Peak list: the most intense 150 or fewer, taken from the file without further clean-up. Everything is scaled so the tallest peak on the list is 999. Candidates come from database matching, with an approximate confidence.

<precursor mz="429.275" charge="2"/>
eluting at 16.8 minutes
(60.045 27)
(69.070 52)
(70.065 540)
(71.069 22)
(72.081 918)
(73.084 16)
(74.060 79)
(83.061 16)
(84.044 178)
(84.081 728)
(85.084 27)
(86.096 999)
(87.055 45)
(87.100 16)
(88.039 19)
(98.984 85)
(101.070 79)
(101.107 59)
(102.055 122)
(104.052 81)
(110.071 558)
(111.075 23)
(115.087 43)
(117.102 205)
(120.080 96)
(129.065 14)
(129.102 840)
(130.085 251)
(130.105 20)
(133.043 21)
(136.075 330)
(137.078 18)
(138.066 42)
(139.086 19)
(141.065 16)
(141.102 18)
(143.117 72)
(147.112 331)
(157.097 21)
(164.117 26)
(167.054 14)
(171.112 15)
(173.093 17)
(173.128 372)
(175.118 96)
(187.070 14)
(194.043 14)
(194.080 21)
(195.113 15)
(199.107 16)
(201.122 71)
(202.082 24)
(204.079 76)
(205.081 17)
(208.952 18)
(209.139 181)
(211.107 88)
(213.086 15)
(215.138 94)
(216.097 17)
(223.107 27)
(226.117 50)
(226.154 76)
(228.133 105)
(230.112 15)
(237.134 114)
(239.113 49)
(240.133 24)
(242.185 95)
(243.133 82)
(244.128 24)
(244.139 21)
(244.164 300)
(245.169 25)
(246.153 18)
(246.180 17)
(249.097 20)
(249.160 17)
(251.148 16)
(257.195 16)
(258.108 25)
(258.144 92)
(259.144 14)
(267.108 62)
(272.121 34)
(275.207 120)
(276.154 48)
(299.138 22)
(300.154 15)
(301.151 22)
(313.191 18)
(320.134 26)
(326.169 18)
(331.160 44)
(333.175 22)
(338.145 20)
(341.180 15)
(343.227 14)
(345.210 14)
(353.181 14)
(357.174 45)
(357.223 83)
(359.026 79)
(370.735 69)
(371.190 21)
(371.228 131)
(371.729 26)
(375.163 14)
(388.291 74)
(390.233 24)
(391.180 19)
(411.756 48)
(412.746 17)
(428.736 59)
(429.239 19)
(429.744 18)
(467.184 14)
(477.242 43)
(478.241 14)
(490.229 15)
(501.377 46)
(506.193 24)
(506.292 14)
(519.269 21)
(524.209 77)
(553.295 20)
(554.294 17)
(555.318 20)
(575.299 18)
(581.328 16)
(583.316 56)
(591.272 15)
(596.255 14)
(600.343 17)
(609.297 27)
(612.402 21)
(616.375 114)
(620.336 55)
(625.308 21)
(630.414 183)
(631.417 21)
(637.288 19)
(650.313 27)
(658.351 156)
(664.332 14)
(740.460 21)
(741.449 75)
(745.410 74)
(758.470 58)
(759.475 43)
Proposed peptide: VQEILKK (98%)
Mods: none; Theoretical neutral mass: 856.5382 Da; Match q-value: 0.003; Precursor neutral mass: 856.535 Da; Residues the ladder does not order: none
Peak identities: 147.112 is y1, 275.207 is y2, 388.291 is y3, 501.377 is y4, 630.414 is y5, 758.470 is y6, 228.133 is b2, 357.174 is b3, 129.102 is y1-H2O, 130.085 is y1-NH3, 257.195 is y2-H2O, 612.402 is y5-H2O, 740.460 is y6-H2O, 741.449 is y6-NH3, 370.735 is y6-H2O^2+, 371.228 is y6-NH3^2+, 211.107 is b2-NH3, 353.181 is int(QEI-H2O), 371.190 is int(QEI), 72.081 is imm. V, 84.044 is imm. E-H2O, 84.081 is imm. K-NH3, 86.096 is imm. L/I, 101.070 is imm. Q, 101.107 is imm. K, 102.055 is imm. E, 73.084 is imm. V isotope, 85.084 is imm. K-NH3 isotope, 87.100 is imm. L/I isotope, 130.105 is y1-H2O isotope, 371.729 is y6-NH3^2+ isotope, 631.417 is y5 isotope, 759.475 is y6 isotope
Probable co-eluting peptide: HEAEGIMKDEK (3+, m/z 429.54): 267.108 is b2, 276.154 is y2, 338.145 is b3, 391.180 is y3, 467.184 is b4, 524.209 is b5, 637.288 is b6, 650.313 is y5

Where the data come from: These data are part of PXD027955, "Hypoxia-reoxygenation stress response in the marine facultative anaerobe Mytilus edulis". Taxonomy: Mytilus edulis. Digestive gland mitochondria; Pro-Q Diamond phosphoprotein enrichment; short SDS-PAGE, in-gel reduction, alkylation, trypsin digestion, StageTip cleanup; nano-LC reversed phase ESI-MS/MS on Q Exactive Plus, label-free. Experimental condition: material: digestive gland mitochondria; extract: phosphoprotein enrichment; treatment: hypoxia-reoxygenation (10 min anoxia, 15 min reoxygenation). The digest was prepared with trypsin.